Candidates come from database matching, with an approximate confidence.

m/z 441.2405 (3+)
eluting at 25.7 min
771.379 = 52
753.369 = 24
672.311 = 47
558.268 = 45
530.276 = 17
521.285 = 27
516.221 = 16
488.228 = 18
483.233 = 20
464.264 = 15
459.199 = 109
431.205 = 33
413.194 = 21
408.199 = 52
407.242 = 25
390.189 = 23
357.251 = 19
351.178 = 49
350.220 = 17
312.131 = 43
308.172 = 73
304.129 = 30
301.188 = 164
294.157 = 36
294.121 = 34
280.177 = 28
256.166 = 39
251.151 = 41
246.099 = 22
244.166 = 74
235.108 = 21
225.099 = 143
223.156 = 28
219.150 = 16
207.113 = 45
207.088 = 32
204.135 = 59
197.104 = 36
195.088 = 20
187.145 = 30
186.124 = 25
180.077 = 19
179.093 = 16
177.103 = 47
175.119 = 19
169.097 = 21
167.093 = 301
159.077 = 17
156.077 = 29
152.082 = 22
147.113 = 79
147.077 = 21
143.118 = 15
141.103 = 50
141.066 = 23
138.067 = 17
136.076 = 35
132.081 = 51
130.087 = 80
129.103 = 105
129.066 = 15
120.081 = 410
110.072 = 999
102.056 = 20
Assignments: 147.11 = y1, 244.17 = y2, 357.25 = y3, 225.10 = b2, 312.13 = b3, 459.20 = b4, 558.27 = b5, 672.31 = b6, 771.38 = b7, 483.23 = b8 2+, 129.10 = y1-H2O, 130.09 = y1-NH3, 207.09 = b2-H2O, 294.12 = b3-H2O, 753.37 = b7-H2O, 197.10 = a2, 431.21 = a4, 530.28 = a5, 207.11 = int. SF-CO, 235.11 = int. SF, 280.18 = int. H[+57.0215]L-CO, 294.16 = int. VH[+57.0215], 308.17 = int. H[+57.0215]L, 407.24 = int. VH[+57.0215]L, 408.20 = int. NVH[+57.0215], 521.29 = int. NVH[+57.0215]L, 110.07 = imm(H), 120.08 = imm(F)
Likeliest peptide: HSSFVNVH[+57.0215]LPK
Estimated probability: 0.90
Other contenders: none found
Chemical formula: C60H92N18O16 | Monoisotopic mass: 1320.6939 Da | Error: +4.4 ppm | Bonds covered: 9 of 10 | Observed mass: 1320.700 Da | Stretches of unproven order: H1-S2

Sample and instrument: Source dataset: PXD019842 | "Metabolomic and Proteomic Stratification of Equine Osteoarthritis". The biological material was derived from Equus caballus. Sample conditions: material: synovial fluid; extract: native (no depletion). The proteins had been digested by trypsin. Recorded on Q Exactive.